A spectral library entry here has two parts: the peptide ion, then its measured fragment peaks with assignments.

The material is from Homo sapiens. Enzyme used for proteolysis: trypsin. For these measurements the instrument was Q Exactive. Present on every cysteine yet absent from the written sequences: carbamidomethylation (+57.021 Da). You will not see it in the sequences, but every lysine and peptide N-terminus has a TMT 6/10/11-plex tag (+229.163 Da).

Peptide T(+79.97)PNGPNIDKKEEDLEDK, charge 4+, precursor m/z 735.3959
110.071 (70)
134.045 (11)
158.136 (9)
159.133 (11)
167.081 (6)
175.119 (7)
175.156 (30)
176.159 (60)
188.159 (19)
207.113 (11)
230.170 (100) "cleaved tag"
235.107 (7)
245.076 (10)
248.180 (72)
303.222 (9)
313.207 (49)
331.217 (13)
376.275 (44) "y1"
411.183 (14) "b1"
440.218 (7)
454.217 (24)
468.236 (8)
477.232 (10)
477.567 (16)
491.301 (12) "y2"
510.759 (7)
574.246 (8)
582.787 (8)
591.299 (13)
607.689 (18) "y9+++"
620.344 (11) "y3"
629.838 (9)
632.817 (10)
646.816 (35)
677.410 (7)
685.920 (7)
686.379 (32)
686.422 (16)
695.380 (27)
701.347 (17)
709.396 (10)
710.897 (12) "precursor-H3PO4++++"
711.150 (6) "precursor-H3PO4++++ isotope"
715.345 (26)
715.404 (29)
715.652 (15)
733.428 (26) "y4"
742.375 (12)
754.090 (7) "y13+++"
770.369 (27)
773.096 (8) "y14+++"
831.967 (7)
832.468 (14)
848.452 (7) "y5"
889.146 (8)
895.153 (11)
901.156 (12)
907.425 (12)
968.545 (7) "y10++"
977.497 (8) "y6"
1124.575 (9)
1142.586 (8)
1177.120 (7)
1196.594 (8)
Chance of being right: 0.99

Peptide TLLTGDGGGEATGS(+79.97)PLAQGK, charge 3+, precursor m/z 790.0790
110.071 (8)
139.086 (11)
155.081 (7) "int. AT-H2O"
159.076 (6) "int. TG"
167.081 (23)
173.092 (7) "int. AT"
175.118 (6)
175.156 (8)
176.159 (13)
183.149 (31) "int. PL-CO"
187.071 (16) "int. GE"
188.159 (8)
196.107 (28)
199.107 (8)
211.144 (14) "int. PL"
224.102 (20)
227.102 (8)
228.097 (6)
230.170 (86) "cleaved tag"
248.180 (17)
252.170 (7)
279.145 (6)
280.165 (23)
307.139 (6)
309.191 (10)
331.217 (28) "b1"
337.186 (8)
349.224 (6)
376.275 (45) "y1"
408.223 (7)
416.306 (8) "a2"
421.767 (6) "y6++"
433.296 (99) "y2"
444.301 (50) "b2"
447.311 (6)
472.764 (7)
473.326 (15)
529.388 (7) "a3"
530.349 (23)
543.345 (6) "y3-H2O"
544.328 (22) "y3-NH3"
557.385 (72) "b3"
561.354 (72) "y3"
576.265 (7)
631.390 (6)
632.391 (100) "y4"
640.423 (8) "b4-H2O"
658.432 (35) "b4"
715.453 (11) "b5"
716.320 (8)
745.475 (27) "y5"
830.479 (54) "b6"
842.526 (22) "y6"
887.501 (18) "b7"
944.521 (26) "b8"
968.570 (17) "y8-H3PO4"
983.531 (6) "b9-H2O"
1001.543 (37) "b9"
1102.592 (16) "a10"
1130.586 (44) "b10"
1201.622 (21) "b11"
1284.657 (7) "b12-H2O"
1302.675 (7) "b12"
1428.710 (8) "b14-H3PO4"
Chance of being right: 0.99

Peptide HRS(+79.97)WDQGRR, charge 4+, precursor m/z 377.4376
110.071 (42) "imm. H"
112.087 (56) "imm. R-NH3"
113.071 (9)
115.087 (30)
116.070 (10)
136.589 (10)
149.023 (35)
154.086 (11)
157.108 (7) "y1-H2O"
158.092 (10) "y1-NH3"
159.092 (28) "imm. W"
167.092 (7)
170.121 (68)
173.149 (11)
175.119 (66) "y1"
175.156 (9)
184.118 (10) "b1++"
186.153 (8)
211.086 (7)
220.616 (27)
229.129 (8)
230.170 (54) "cleaved tag"
241.134 (9)
241.158 (16)
248.181 (40)
249.648 (21)
250.140 (40) "y4-NH3++"
250.816 (15)
253.655 (18) "b2-NH3++"
256.821 (9)
258.653 (100) "y4++"
262.169 (8) "b2++"
263.191 (10)
272.171 (15)
296.679 (26) "b3-H3PO4++"
316.167 (12) "y5++"
339.175 (7)
339.234 (14) "a1"
342.187 (7) "int. QGR"
352.943 (20) "precursor-H3PO4++++"
353.190 (14) "precursor-H3PO4++++ isotope"
357.446 (36)
357.696 (27)
360.199 (17)
366.245 (18)
367.229 (16) "b1"
371.216 (19) "y3-NH3"
375.721 (20)
384.255 (13)
411.240 (15)
418.882 (10)
420.246 (9)
424.222 (16)
443.718 (22) "y7-H3PO4++"
447.232 (20) "b5-H3PO4++"
452.723 (11)
456.238 (43)
456.267 (10)
470.581 (9)
482.245 (25)
499.274 (11) "y4-NH3"
614.298 (12) "y5-NH3"
712.318 (8)
1248.735 (7)
Chance of being right: 0.99

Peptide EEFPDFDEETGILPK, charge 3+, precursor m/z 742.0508
120.081 (19) "imm. F"
141.102 (4)
167.055 (4)
167.081 (4)
167.497 (3)
169.096 (5)
171.107 (3)
176.160 (3)
183.112 (4)
186.855 (2)
195.076 (3)
198.076 (3)
201.121 (2)
211.144 (6) "int. LP"
213.086 (9) "int. PD"
222.123 (4)
222.732 (3)
230.170 (33) "cleaved tag"
237.167 (4) "y2++"
241.081 (5)
245.076 (5) "int. DE"
248.181 (3)
250.118 (3)
256.129 (4)
263.102 (4) "int. DF"
285.144 (8)
299.061 (8)
307.264 (3)
308.196 (4)
315.202 (4)
344.975 (4)
354.167 (5)
359.027 (3)
359.212 (5) "b1"
360.029 (4)
376.274 (29) "y1"
432.259 (3)
441.196 (5)
460.258 (8) "a2"
463.878 (3)
472.326 (4)
473.327 (100) "y2"
473.360 (6)
475.181 (8) "int. PDFD"
488.255 (13) "b2"
563.316 (3)
586.409 (14) "y3"
607.329 (9) "a3"
635.322 (32) "b3"
657.452 (3)
705.868 (3)
754.498 (15)
816.237 (3)
847.398 (28) "b5"
994.461 (4) "b6"
1109.497 (11) "b7"
1726.025 (3)
1747.566 (4)
1768.012 (4)
Chance of being right: 0.99